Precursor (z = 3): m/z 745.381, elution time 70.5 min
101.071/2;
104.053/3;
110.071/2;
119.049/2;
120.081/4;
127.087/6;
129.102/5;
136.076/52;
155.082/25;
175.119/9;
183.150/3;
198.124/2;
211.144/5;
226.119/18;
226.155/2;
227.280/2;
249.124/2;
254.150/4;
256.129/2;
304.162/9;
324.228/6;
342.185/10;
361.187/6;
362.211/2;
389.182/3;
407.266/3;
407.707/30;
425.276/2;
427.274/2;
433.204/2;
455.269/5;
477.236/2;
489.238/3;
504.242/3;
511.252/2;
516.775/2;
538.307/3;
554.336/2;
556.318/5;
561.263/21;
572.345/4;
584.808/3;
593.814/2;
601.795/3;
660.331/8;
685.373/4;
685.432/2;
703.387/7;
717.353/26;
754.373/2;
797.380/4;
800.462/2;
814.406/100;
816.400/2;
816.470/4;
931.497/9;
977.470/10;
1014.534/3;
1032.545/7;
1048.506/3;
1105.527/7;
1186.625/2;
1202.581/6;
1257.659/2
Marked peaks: 175.119 (y1), 304.162 (y2), 433.204 (y3), 504.242 (y4), 561.263 (y5), 660.331 (y6), 717.353 (y7), 814.406 (y8), 407.707 (y8^2), 977.470 (y9), 489.238 (y9^2), 1048.506 (y10), 1105.527 (y11), 1202.581 (y12), 601.795 (y12^2), 342.185 (b3), 455.269 (b4), 556.318 (b5), 703.387 (b6), 816.470 (b7), 931.497 (b8), 1032.545 (b9), 1186.625 (b11), 1257.659 (b12), 797.380 (y8-17), 538.307 (b5-18), 685.373 (b6-18), 1014.534 (b9-18), 427.274 (a4), 127.087 (internal-PG-28), 155.082 (internal-PG), 183.150 (internal-PI-28), 211.144 (internal-PI), 226.119 (internal-PGA), 249.124 (internal-TF), 254.150 (internal-PGV), 256.129 (internal-TPG), 324.228 (internal-PII), 389.182 (internal-PGAY), 425.276 (internal-PIIT), 477.236 (internal-TFID), 511.252 (internal-PGVGAE), 572.345 (internal-PIITF), 685.432 (internal-PIITFI), 104.053 (imm M), 120.081 (imm F), 136.076 (imm Y)
Peptide: MPIITFIDTPGAYPGVGAEER
Confidence: firm, 99%
Mods: none; Formula: C101H156N24O31S; Monoisotopic mass: 2233.1089 Da; Share of listed intensity explained: 91%; Bond coverage: 18 of 20; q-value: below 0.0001; Measured neutral mass: 2233.121 Da; Order not fixed by the main ion series: M1-I3

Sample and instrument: Digestion was done with trypsin. Fragmented using HCD.